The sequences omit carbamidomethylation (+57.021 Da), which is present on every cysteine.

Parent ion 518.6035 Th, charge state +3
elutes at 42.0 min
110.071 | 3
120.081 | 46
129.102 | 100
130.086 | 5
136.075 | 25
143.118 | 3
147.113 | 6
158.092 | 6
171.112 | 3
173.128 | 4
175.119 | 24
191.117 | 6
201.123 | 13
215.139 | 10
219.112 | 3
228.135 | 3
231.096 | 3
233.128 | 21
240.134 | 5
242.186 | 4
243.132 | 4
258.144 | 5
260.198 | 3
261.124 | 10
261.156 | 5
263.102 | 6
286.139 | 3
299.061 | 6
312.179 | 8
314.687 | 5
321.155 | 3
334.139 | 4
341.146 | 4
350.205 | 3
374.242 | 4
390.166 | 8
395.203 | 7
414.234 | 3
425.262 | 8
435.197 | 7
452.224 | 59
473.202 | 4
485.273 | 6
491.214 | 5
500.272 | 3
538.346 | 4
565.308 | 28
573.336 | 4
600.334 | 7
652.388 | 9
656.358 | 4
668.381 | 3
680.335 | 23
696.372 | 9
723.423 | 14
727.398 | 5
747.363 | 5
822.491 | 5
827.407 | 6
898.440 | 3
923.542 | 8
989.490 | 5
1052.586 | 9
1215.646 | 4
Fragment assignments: y1 at 175.119 | y3 at 395.203 | y4 at 452.224 | y5 at 565.308 | y6 at 680.335 | y7 at 827.407 | y8 at 898.440 | b2 at 243.132 | b4 at 500.272 | b6 at 656.358 | b7 at 727.398 | b9 at 989.490 | y1-NH3 at 158.092 | y2-NH3 at 321.155 | y4-NH3 at 435.197 | a2 at 215.139 | int(VA-CO) at 143.118 | int(VA) at 171.112 | int(AF-CO) at 191.117 | int(AF) at 219.112 | int(GVA) at 228.135 | int(EK-H2O) at 240.134 | int(EK) at 258.144 | int(FD) at 263.102 | int(EGV) at 286.139 | int(AFD) at 334.139 | int(KEGV) at 414.234 | imm. F at 120.081 | imm. Y at 136.075
Peptide matches:
1. LEKEGVAFDIGGYR | 99%
Modified residues: none
Theoretical neutral mass: 1552.7886 Da
Precursor mass error: +0.1 ppm
Intensity explained: 49%
Protein match: phosphoserine transaminase (PTTT1_LOCUS269, A0A8J9WZU8)
Protein positions: 323-336
Protein's organism: Phaeodactylum tricornutum
Measured neutral mass: 1552.789 Da
Residues the ladder does not order: L1-E2, K3-E4, G5-V6, G12-Y13
Looks chimeric with: LKPYETVANLIHR/3 at m/z 518.63, with b2 at 242.186 | y2 at 312.179 | y3 at 425.262 | y4 at 538.346 | y5 at 652.388 | y6 at 723.423 | y7 at 822.491 | y8 at 923.542 | y9 at 1052.586 | y10 at 1215.646

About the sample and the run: Organism: Phaeodactylum tricornutum. Sample details: material: cells. Proteins were proteolysed with trypsin. Measured on Q Exactive Plus.